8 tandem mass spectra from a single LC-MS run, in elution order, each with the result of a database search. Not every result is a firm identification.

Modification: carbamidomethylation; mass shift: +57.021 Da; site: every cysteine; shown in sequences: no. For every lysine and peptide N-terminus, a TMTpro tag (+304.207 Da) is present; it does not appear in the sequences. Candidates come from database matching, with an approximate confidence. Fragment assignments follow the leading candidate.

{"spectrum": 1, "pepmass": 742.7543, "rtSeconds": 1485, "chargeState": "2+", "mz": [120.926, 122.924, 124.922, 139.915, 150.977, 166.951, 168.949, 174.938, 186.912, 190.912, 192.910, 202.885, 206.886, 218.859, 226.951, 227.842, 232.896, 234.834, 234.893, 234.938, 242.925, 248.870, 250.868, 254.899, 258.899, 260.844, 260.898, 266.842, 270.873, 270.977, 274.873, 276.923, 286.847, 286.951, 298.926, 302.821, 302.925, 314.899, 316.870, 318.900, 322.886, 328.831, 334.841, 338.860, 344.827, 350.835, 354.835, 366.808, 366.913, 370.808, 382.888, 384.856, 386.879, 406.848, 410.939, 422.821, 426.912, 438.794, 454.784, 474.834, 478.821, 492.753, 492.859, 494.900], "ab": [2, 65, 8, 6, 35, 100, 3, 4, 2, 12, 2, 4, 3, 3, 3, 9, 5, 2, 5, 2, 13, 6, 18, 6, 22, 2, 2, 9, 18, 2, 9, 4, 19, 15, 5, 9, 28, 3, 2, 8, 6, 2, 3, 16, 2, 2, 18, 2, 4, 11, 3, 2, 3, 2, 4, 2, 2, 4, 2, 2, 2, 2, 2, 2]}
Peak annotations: no ion series assigned
Best match: unidentified
Measured neutral mass: 1483.494 Da

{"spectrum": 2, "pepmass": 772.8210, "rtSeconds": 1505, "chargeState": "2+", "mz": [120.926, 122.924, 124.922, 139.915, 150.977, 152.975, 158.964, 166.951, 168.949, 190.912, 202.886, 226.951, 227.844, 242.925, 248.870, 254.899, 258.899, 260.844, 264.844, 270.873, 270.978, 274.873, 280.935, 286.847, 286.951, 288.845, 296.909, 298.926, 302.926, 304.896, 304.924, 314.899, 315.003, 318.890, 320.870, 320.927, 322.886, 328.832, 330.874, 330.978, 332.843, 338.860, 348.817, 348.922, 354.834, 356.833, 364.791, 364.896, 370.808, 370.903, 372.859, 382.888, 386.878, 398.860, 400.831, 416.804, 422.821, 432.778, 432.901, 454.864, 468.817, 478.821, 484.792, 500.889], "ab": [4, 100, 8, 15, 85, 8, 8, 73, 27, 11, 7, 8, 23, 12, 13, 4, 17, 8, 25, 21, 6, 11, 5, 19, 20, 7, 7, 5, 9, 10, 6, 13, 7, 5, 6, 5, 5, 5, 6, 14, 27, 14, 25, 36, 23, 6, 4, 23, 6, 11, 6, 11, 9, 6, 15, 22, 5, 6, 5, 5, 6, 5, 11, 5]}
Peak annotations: no ion series assigned
Best match: unassigned
Measured neutral mass: 1543.627 Da

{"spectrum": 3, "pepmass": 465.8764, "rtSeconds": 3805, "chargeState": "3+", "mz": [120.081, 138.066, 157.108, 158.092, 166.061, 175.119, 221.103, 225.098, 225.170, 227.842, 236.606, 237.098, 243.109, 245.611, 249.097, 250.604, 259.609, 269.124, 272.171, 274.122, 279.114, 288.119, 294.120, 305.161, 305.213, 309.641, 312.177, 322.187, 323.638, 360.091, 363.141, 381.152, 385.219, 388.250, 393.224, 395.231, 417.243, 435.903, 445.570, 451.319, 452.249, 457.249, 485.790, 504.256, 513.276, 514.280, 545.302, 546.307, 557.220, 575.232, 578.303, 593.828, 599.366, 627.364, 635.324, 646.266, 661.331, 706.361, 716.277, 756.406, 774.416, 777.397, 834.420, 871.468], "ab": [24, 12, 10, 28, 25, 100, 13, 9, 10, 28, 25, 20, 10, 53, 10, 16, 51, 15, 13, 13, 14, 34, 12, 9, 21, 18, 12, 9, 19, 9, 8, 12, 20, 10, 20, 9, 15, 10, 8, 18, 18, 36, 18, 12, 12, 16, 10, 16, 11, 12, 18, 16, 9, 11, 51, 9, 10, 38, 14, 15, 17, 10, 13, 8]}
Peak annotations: no ion series assigned
Best match: none found
Measured neutral mass: 1394.607 Da

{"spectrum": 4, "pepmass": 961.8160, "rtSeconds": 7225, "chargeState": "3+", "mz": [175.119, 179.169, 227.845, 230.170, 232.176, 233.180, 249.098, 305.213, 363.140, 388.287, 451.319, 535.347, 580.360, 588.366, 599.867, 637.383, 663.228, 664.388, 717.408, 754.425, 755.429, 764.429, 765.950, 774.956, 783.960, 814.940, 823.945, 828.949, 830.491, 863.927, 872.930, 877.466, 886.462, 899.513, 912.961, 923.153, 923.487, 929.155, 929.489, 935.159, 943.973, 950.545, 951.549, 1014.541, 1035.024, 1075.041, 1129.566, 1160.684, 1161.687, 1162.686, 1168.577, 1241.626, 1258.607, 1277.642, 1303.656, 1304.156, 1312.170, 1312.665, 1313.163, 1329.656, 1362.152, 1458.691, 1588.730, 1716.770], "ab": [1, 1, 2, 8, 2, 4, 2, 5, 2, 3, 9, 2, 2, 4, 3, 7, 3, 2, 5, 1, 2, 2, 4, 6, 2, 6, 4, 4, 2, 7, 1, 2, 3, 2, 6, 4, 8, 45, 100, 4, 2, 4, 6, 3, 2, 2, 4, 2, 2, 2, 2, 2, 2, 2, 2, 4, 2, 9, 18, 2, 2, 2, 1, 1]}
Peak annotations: no ion series assigned
Best match: not identified
Measured neutral mass: 2882.426 Da

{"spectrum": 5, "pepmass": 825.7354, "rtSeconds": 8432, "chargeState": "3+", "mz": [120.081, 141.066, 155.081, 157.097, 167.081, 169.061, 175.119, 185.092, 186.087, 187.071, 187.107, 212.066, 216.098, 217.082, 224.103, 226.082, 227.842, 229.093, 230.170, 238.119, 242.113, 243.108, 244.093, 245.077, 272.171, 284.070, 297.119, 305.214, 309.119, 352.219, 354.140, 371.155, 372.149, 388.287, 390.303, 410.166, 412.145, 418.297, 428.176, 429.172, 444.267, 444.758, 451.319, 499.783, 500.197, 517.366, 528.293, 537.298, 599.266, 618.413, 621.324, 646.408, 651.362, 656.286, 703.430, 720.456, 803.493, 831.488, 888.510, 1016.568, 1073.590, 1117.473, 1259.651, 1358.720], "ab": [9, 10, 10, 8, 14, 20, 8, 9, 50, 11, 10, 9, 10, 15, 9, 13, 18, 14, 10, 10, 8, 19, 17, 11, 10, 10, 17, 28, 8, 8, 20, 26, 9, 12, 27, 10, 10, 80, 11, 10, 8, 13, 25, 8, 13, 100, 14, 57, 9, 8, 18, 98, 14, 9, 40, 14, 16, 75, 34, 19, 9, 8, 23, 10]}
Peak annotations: no ion series assigned
Best match: unidentified
Measured neutral mass: 2474.184 Da

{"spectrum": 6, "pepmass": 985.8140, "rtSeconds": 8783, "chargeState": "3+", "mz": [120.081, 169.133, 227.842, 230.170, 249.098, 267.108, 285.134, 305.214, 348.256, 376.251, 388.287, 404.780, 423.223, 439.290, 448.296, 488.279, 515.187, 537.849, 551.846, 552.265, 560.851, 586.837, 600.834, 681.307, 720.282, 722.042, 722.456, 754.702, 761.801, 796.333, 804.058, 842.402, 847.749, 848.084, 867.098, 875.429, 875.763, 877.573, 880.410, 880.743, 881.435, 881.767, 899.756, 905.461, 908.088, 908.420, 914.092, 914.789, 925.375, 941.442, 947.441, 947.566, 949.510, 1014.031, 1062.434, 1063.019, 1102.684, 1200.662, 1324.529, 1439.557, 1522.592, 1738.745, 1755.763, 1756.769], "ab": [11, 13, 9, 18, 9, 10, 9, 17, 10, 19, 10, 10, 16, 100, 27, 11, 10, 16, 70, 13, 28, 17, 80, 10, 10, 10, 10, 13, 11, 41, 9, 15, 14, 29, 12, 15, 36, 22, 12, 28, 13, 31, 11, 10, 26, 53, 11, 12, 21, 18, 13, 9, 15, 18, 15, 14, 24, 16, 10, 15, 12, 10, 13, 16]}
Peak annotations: no ion series assigned
Best match: unknown
Measured neutral mass: 2954.420 Da

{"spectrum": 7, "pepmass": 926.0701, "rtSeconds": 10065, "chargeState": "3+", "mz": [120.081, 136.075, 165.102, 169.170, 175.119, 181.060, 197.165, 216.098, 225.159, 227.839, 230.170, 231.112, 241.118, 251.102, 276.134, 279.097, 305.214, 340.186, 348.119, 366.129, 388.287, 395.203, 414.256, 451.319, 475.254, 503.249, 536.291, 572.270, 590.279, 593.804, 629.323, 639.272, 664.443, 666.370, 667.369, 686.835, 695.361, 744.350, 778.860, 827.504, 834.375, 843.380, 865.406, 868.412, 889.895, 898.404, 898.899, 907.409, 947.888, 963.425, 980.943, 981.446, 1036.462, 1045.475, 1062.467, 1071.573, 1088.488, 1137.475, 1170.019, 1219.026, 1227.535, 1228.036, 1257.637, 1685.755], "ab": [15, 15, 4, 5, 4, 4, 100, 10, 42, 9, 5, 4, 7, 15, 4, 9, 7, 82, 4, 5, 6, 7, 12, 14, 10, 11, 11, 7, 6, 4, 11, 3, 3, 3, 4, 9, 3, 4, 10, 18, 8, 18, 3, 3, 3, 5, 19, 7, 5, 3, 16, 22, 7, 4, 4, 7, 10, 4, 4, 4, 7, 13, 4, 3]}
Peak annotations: no ion series assigned
Best match: unknown
Measured neutral mass: 2775.188 Da

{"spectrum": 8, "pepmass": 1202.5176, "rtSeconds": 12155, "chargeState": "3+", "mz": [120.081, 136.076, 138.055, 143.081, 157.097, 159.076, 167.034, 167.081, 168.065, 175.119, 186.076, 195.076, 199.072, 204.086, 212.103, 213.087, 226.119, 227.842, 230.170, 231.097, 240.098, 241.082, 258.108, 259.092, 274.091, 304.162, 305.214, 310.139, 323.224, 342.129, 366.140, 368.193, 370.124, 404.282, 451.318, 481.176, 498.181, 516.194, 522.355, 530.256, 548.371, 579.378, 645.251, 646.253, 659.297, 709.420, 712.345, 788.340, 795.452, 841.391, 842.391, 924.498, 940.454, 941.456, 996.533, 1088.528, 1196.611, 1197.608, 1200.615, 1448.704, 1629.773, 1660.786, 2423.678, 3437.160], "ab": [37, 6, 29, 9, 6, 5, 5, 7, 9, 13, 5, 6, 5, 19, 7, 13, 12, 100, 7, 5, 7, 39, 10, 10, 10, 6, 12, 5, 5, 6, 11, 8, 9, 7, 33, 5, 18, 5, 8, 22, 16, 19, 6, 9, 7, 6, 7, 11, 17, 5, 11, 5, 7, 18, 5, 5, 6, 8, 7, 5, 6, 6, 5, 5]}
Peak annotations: no ion series assigned
Best match: no confident match
Measured neutral mass: 3604.531 Da

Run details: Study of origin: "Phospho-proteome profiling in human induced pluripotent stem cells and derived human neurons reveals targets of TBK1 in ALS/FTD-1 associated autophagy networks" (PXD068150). Organism of origin: Homo sapiens. The study identifies TBK1 phosphorylation targets linked to ALS/FTD by comparing isogenic induced pluripotent stem cell lines with different TBK1 genotypes, both as proliferating stem cells and as induced excitatory neurons. Samples were multiplexed with TMTpro 18-plex labels and analysed by phosphoproteomics normalised to protein abundance. The sample: method: TMTpro 18-plex, Orbitrap HCD MS2. The digest was prepared with trypsin. Fragmentation was carried out by HCD.